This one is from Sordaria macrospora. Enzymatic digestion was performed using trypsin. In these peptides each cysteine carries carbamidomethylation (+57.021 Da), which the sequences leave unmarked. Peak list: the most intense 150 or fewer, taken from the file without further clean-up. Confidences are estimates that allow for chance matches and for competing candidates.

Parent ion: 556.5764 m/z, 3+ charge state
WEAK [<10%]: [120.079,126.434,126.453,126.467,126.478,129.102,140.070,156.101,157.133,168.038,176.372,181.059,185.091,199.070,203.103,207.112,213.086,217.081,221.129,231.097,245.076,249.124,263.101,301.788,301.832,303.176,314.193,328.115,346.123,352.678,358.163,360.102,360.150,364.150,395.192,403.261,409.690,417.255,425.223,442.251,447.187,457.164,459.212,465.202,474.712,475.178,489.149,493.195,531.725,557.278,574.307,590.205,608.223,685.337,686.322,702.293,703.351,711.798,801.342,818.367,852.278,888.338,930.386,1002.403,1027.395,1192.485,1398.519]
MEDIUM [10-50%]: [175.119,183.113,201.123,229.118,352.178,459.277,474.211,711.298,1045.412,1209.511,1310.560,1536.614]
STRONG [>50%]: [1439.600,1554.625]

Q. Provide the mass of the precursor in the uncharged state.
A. 1666.707 Da, which is the difference m/z − 1.00728 multiplied by 3.

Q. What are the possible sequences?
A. IDETFDEDEDQRR [almost certain]

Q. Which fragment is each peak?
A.
175.12  y1
459.28  y3
574.31  y4
703.35  y5
352.18  y5^2+
818.37  y6
409.69  y6^2+
474.21  y7^2+
531.73  y8^2+
1209.51  y9
1310.56  y10
1439.60  y11
1554.63  y12
229.12  b2
358.16  b3
459.21  b4
314.19  y2-NH3
442.25  y3-NH3
685.34  y5-H2O
686.32  y5-NH3
801.34  y6-NH3
930.39  y7-NH3
465.20  y7-H2O^2+
1045.41  y8-NH3
1192.49  y9-NH3
711.30  y11-H2O^2+
1536.61  y12-H2O
201.12  a2
203.10  internal ET-CO
213.09  internal ET-H2O
217.08  internal DE-CO
221.13  internal TF-CO
231.10  internal ET
245.08  internal DE
249.12  internal TF
263.10  internal FD
328.12  internal DET-H2O
346.12  internal DET
360.10  internal DED
364.15  internal TFD
489.15  internal DEDE
493.20  internal DETF
120.08  Imm-F
352.68  y5^2+ M+1
474.71  y7^2+ M+1
711.80  y11-H2O^2+ M+1

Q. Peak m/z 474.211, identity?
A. m/z 474.211: y7^2+, the last 7 residues (EDEDQRR), charge 2+.

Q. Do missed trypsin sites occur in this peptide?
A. 1; cleavage was missed after R12.

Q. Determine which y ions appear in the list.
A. y1, y3, y4, y5, y6, y7, y8, y9, y10, y11 and y12.